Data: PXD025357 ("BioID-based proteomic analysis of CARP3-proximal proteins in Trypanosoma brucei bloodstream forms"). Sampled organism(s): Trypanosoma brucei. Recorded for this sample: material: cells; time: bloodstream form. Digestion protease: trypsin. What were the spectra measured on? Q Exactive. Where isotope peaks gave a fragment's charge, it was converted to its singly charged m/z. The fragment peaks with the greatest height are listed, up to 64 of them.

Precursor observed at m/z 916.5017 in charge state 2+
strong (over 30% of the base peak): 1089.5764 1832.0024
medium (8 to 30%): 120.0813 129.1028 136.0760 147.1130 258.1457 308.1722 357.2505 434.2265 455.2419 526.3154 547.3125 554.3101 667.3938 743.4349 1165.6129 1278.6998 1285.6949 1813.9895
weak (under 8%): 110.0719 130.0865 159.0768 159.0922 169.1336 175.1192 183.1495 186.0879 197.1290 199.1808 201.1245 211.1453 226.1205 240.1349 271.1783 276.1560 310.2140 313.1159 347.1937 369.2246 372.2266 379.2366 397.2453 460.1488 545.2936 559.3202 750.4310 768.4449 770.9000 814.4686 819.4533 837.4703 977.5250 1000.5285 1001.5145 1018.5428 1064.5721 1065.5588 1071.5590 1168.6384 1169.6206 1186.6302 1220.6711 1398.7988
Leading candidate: IH(+57.02)FVLTSYAPVISAEK
Confidence: weak, 60%
Not ruled out: (+57.02)-IHFVLTSYAPVISAEK (very weak, 15%)
Same sequence; the site is what is uncertain.
Measured neutral mass: 1830.989 Da
What each peak is, assuming the first: imm. H = 110.0719 | imm. F = 120.0813 | y1-H2O = 129.1028 | y1-NH3 = 130.0865 | imm. Y = 136.0760 | y1 = 147.1130 | int(SA) = 159.0768 | int(PV-CO) = 169.1336 | int(PV) = 197.1290 | int(IS) = 201.1245 | y2-H2O = 258.1457 | y2 = 276.1560 | b2 = 308.1722 | int(PVI) = 310.2140 | y3 = 347.1937 | int(PVIS) = 397.2453 | y4 = 434.2265 | b3 = 455.2419 | a4 = 526.3154 | b9++ = 545.2936 | y5 = 547.3125 | b4 = 554.3101 | b5 = 667.3938 | y7 = 743.4349 | b6-H2O = 750.4310 | b6 = 768.4449 | y8 = 814.4686 | b7-H2O = 837.4703 | y9 = 977.5250 | b8-H2O = 1000.5285 | b8 = 1018.5428 | y10 = 1064.5721 | b9-H2O = 1071.5590 | b9 = 1089.5764 | y11 = 1165.6129 | b10 = 1186.6302 | y12 = 1278.6998 | b11 = 1285.6949 | b12 = 1398.7988 | precursor = 1832.0024